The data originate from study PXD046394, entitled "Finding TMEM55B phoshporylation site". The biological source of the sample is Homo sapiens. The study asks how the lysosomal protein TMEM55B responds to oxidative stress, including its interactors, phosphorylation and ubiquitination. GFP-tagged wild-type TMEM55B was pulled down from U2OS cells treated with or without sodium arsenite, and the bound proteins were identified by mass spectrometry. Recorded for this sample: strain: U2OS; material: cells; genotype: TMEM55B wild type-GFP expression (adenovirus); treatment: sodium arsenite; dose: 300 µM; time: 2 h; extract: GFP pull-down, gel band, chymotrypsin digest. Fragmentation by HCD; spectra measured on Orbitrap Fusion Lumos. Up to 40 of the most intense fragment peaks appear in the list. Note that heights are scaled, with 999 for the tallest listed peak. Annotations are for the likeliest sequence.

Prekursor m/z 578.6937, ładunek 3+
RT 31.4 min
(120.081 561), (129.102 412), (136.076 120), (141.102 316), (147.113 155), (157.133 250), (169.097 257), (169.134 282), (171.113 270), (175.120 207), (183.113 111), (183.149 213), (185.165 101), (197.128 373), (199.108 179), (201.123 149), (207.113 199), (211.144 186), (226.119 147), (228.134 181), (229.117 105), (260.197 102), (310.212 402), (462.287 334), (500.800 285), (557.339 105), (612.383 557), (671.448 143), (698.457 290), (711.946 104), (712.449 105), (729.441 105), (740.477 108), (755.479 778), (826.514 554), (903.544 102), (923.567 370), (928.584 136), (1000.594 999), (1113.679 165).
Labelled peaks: imm Y at 136.076, y1 at 175.120, a2 at 183.149, b2 at 211.144, internal-PVL at 310.212, y8^2+ at 500.800, y9^2+ at 557.339, y5 at 612.383, y12^2+ at 711.946, y12^2+ isotope at 712.449, y6 at 740.477, y7 at 903.544, y8 at 1000.594, y9 at 1113.679
Putative peptide: LPTPVLLPYKPQVIR - 99%
Modifications: none
Formula: C84H140N20O19
Matched intensity: 35%
Bond coverage: 8 of 14
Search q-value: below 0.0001
Neutral mass: 1733.059 Da
Order taken from the database: L1-P2, P4-L6, P11-I14
Probably co-isolated: FSPAGPILSIR/2 at m/z 579.34, with y6 at 698.457, y7 at 755.479, y8 at 826.514, y9 at 923.567